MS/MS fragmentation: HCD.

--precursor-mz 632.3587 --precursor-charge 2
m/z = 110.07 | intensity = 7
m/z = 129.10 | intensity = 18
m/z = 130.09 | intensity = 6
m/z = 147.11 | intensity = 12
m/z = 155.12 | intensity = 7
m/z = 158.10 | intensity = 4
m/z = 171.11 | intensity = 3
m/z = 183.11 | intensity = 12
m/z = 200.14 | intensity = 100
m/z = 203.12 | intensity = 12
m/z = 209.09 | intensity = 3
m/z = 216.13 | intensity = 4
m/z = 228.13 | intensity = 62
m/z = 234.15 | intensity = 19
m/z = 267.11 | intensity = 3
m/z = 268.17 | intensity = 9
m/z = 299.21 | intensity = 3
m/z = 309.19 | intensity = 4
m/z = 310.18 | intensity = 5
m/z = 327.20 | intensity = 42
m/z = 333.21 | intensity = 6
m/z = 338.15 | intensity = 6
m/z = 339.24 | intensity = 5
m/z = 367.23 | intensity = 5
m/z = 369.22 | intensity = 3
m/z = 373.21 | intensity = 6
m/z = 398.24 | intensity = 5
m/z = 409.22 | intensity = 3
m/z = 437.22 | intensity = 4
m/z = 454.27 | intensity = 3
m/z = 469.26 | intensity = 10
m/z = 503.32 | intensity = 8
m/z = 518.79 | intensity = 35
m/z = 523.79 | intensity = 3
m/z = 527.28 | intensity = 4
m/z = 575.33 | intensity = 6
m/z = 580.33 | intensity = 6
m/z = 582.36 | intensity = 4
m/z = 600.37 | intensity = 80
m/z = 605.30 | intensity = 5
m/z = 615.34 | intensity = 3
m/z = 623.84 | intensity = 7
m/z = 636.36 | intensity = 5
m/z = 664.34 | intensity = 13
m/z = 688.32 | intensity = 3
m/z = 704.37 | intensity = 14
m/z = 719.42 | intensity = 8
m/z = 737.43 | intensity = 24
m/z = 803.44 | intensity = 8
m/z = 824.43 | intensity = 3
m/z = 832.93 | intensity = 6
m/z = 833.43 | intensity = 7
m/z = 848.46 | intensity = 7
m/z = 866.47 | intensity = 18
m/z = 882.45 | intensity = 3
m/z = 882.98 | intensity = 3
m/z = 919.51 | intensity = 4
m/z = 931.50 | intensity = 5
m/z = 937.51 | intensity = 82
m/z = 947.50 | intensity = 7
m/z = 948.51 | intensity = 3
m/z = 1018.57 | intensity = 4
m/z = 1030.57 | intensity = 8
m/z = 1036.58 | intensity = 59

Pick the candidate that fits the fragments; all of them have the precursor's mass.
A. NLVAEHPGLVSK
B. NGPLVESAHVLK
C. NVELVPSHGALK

The answer is NLVAEHPGLVSK, option A. b and y ions with a match: 20 for A, 2 for B and 2 for C.

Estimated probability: 0.99
Annotated peaks:
H immonium 110.07
y1-H2O 129.10
y1-NH3 130.09
y1 147.11
int(VA) 171.11
a2 200.14
y2-H2O 216.13
b2 228.13
y2 234.15
int(EH) 267.11
int(PGL) 268.17
a3 299.21
b3-H2O 309.19
b3-NH3 310.18
b3 327.20
y3 333.21
int(AEH) 338.15
int(PGLV) 367.23
y7++ 369.22
b4 398.24
int(VAEH) 437.22
int(PGLVS) 454.27
y9++ 469.26
y5 503.32
y10++ 518.79
b5 527.28
y11++ 575.33
y6-H2O 582.36
y6 600.37
prec-NH3++ 623.84
b6 664.34
y7-H2O 719.42
y7 737.43
y8-H2O 848.46
y8 866.47
y9-H2O 919.51
b9 931.50
y9 937.51
y10-H2O 1018.57
b10 1030.57
y10 1036.58